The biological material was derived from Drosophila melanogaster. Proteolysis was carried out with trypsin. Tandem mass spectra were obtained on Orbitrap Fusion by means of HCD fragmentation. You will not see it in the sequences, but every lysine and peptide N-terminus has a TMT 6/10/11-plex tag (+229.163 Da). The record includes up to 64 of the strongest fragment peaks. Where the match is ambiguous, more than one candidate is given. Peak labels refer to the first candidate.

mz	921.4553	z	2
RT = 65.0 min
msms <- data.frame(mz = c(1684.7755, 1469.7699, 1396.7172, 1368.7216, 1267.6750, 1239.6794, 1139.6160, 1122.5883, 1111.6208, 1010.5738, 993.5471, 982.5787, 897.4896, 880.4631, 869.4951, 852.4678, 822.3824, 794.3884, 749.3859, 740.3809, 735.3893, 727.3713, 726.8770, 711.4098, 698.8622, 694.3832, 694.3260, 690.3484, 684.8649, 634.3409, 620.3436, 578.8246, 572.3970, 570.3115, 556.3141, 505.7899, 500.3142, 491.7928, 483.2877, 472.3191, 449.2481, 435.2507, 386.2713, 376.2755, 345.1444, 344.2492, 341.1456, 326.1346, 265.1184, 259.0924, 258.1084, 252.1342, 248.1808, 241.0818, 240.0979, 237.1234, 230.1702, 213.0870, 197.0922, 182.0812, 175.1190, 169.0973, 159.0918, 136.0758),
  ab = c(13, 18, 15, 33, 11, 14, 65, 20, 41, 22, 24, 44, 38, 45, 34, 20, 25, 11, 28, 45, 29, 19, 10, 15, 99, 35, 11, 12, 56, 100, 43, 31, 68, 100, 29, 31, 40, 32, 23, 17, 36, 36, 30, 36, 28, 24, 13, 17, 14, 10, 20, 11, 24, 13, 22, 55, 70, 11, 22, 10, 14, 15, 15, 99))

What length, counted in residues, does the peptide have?
It has 13 residues.

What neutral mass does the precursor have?
Taking the proton mass 1.00728 off the m/z and then multiplying by 2 gives 1840.896 Da.

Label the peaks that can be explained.
182.08,y1 +Y
345.14,y2 +Y
386.27,b1 +R
500.31,b2 +N
711.41,b5 +PGG
897.49,b6 +W
449.25,b6(2+)
1010.57,b7 +L
505.79,b7(2+)
1139.62,b8 +E
570.31,b8(2+)
1267.68,b9 +Q
634.34,b9(2+)
1396.72,b10 +E
698.86,b10(2+)
749.39,b11(2+) +T
483.29,b2-NH3
694.38,b5-NH3
880.46,b6-NH3
993.55,b7-NH3
1122.59,b8-NH3
690.35,b10-NH3(2+)
740.38,b11-H2O(2+)
472.32,a2
869.50,a6
982.58,a7
1111.62,a8
1239.68,a9
1368.72,a10
237.12,TY-CO internal
240.10,EQ-H2O internal
258.11,EQ internal
265.12,TY internal
136.08,Imm-Y
159.09,Imm-W
230.17,intact tag

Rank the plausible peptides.
RNPGGWLEQETYY (almost certain, 99%)

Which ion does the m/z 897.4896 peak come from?
m/z 897.4896 is assigned as b6, that is, the first 6 residues (RNPGGW), charge 1+.

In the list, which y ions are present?
y1 and y2.